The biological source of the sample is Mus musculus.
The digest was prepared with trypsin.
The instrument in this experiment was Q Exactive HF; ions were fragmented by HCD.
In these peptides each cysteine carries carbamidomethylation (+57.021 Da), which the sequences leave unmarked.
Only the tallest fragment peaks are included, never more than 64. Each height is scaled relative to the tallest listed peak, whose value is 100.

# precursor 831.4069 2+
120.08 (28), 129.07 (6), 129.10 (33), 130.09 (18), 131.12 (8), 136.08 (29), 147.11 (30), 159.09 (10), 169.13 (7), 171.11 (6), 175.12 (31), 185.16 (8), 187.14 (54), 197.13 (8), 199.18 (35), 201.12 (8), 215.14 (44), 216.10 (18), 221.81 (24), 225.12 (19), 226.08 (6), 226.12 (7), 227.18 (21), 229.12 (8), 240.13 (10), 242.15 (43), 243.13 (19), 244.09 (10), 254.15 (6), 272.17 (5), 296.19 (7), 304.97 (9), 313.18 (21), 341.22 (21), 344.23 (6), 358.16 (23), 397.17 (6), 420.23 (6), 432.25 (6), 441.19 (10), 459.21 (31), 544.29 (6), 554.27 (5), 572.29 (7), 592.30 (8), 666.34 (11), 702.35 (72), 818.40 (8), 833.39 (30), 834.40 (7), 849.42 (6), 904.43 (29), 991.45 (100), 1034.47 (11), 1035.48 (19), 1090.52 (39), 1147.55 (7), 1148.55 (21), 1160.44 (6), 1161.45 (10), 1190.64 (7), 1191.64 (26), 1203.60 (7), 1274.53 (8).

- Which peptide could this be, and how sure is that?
  #1 TLEDLVSAMPQNSTR | firm, 99%

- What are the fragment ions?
  175.12  y1
187.14  a2
197.13  b2-H2O
201.12  internal-DL-CO
215.14  b2
225.12  internal-LE-H2O
226.12  internal-PQ
229.12  internal-DL
243.13  internal-LE
358.16  internal-LED
441.19  b4-H2O
459.21  b4
544.29  a5
554.27  b5-H2O
572.29  b5
702.35  y6
833.39  y7
904.43  y8
991.45  y9
1090.52  y10
1203.60  y11

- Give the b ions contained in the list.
  b2, b4 and b5.

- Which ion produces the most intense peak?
  The peak at m/z 991.45 is assigned to y9, which represents the last 9 residues (SAMPQNSTR), charge 1+.